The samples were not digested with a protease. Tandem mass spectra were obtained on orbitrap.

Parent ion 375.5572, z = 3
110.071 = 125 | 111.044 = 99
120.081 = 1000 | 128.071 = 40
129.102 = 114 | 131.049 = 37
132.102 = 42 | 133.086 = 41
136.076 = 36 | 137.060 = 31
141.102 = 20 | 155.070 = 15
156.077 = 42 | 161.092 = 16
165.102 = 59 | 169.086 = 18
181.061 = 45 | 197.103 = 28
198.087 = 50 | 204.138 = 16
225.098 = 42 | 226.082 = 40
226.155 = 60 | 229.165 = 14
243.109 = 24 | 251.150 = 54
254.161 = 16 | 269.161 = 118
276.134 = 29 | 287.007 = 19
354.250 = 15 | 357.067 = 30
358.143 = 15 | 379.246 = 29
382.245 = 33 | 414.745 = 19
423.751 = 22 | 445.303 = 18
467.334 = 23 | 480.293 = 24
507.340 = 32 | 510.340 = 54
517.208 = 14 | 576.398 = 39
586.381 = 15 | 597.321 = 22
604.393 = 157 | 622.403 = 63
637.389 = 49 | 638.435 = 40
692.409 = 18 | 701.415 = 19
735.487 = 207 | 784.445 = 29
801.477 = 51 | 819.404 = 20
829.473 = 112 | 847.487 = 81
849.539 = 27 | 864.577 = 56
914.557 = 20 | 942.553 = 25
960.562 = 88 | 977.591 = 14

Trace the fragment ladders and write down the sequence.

The neutral mass is 1123.650 Da for the 3+ precursor at m/z 375.5572.

From a start of water plus a proton (19.018), the y ions read from the C-terminal end:
y1 132.102: +113.084 = L/I
y2 269.161: +137.059 = H
y3 382.245: +113.084 = L/I
y4 510.340: +128.095 = K
y5 638.435: +128.095 = K
y6 735.487: +97.052 = P
y8 977.591: +242.104 = tentatively N + Q, order unknown
End of the y ladder to MH+: 147.07 = F

Reading, N- to C-terminus: F[242.104 Da]PKKLHL (unresolved stretches are given as masses). Each L may be isoleucine.

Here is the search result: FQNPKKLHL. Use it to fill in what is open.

QN accounts for the 242.104 gap (calc. 242.102).
The whole peptide comes to 1123.650 Da, against 1123.650 measured.

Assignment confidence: firm, 99%
Fragment ions:
| m/z | ion |
|---|---|
| 120.081 | imm. F |
| 735.487 | y6 |
| 604.393 | int(PKKLH) |
| 110.071 | imm. H |
| 269.161 | y2 |
| 960.562 | y8-NH3 |
| 226.155 | int(PK) |
| 251.150 | y2-H2O |
| 510.340 | y4 |
| 132.102 | y1 |
| 638.435 | y5 |
| 382.245 | y3 |
| 507.340 | int(KKLH) |
| 379.246 | int(KLH) |
| 276.134 | b2 |
| 243.109 | int(QN) |
| 467.334 | int(PKKL) |
| 354.250 | int(PKK) |
| 977.591 | y8 |